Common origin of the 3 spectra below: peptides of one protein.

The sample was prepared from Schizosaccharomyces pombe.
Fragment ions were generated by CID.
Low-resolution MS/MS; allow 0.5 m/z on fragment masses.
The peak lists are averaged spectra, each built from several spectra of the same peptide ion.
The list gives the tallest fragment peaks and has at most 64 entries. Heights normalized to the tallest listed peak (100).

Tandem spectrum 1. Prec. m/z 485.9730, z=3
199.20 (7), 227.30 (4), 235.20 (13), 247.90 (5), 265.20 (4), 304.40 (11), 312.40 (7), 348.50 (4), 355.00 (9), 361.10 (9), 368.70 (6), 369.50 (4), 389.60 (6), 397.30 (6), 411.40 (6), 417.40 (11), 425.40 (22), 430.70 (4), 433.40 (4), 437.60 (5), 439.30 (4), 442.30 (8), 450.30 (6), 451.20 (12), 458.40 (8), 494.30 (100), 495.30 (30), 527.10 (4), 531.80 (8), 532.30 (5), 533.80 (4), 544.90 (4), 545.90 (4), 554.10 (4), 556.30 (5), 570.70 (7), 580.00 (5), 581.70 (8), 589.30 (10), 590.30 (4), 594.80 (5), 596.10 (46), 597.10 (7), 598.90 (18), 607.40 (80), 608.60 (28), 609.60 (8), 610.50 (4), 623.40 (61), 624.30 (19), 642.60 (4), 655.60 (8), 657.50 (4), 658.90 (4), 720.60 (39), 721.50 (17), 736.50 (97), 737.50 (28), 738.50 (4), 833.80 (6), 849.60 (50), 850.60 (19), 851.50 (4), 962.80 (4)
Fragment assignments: 397.30: y3 +HLK; 199.20: y3 2+; 607.40: y5 +LP; 304.40: y5 2+; 720.60: y6 +I; 361.10: y6 2+; 417.40: y7 2+ +I; 623.40: b5; 736.50: b6 +I; 849.60: b7 +I; 425.40: b7 2+; 598.90: b10 2+ +LPH; 655.60: b11 2+ +L; 494.30: y4 or b4; 608.60: y5 isotope; 624.30: b5 isotope; 721.50: y6 isotope; 737.50: b6 isotope; 850.60: b7 isotope
Best candidate: Q(-17.03)RLLEIILPHLK, probability 99%

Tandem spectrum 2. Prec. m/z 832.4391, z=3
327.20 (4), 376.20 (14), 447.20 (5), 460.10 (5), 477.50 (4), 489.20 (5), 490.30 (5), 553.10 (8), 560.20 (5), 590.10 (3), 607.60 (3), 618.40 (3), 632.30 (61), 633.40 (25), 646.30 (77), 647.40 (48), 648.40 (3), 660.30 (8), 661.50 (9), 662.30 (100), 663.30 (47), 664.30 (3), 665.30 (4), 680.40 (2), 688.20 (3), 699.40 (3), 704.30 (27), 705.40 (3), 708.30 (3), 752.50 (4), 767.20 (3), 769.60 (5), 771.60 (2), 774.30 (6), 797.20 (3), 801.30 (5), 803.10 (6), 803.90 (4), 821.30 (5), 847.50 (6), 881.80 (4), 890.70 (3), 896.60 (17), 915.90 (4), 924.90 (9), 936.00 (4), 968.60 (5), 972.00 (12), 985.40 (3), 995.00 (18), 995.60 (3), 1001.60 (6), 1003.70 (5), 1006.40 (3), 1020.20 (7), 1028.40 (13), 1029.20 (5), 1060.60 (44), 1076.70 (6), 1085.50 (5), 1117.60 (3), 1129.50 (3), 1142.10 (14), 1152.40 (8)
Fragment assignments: 376.20: y3 +NDK; 489.20: y4 +L; 560.20: y5 +A; 704.30: y7 +GS; 1152.40: y11; 972.00: y18 2+; 1028.40: y19 2+ +L; 327.20: b3 +NVL; 1001.60: b9; 1129.50: b10 +Q; 896.60: b16 2+; 924.90: b17 2+ +G; 1060.60: b20 2+ +SAL; 995.00: b19-H2O 2+; 705.40: y7 isotope
Best candidate: NVLILYDAVQTLADYVGSALNDK, probability 99%

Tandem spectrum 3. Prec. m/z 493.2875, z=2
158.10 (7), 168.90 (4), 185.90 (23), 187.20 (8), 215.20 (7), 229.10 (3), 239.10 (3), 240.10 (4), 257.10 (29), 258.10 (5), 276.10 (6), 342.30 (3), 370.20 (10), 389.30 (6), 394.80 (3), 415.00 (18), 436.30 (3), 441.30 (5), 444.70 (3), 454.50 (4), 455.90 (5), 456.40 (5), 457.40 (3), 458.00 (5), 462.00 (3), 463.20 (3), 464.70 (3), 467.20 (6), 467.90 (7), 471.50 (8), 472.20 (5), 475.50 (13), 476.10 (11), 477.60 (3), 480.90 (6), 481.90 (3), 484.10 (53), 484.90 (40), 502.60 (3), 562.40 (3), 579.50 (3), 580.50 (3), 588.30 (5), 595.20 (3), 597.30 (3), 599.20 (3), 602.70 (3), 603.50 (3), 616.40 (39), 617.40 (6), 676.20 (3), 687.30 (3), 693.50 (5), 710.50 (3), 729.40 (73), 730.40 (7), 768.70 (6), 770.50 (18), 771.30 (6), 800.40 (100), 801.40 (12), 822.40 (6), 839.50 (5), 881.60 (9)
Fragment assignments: 276.10: y2 +EK; 389.30: y3 +L; 616.40: y5 +NL; 729.40: y6 +L; 800.40: y7 +A; 185.90: b2 +NA; 257.10: b3 +A; 370.20: b4 +L; 597.30: b6 +NL; 710.50: b7 +L; 839.50: b8 +E; 239.10: b3-H2O; 240.10: b3-NH3; 467.20: b5-NH3; 822.40: b8-NH3; 158.10: a2; 229.10: a3; 484.10: precursor-H2O 2+; 617.40: y5 isotope; 730.40: y6 isotope; 801.40: y7 isotope
Best candidate: NAALNLLEK, probability 99%

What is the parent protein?
Importin subunit beta-2 (kap104, O14089).

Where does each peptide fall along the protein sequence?
NAALNLLEK (32-40), QRLLEIILPHLK (409-420), NVLILYDAVQTLADYVGSALNDK (558-580).

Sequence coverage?
Coverage = 44/910 residues = 5%.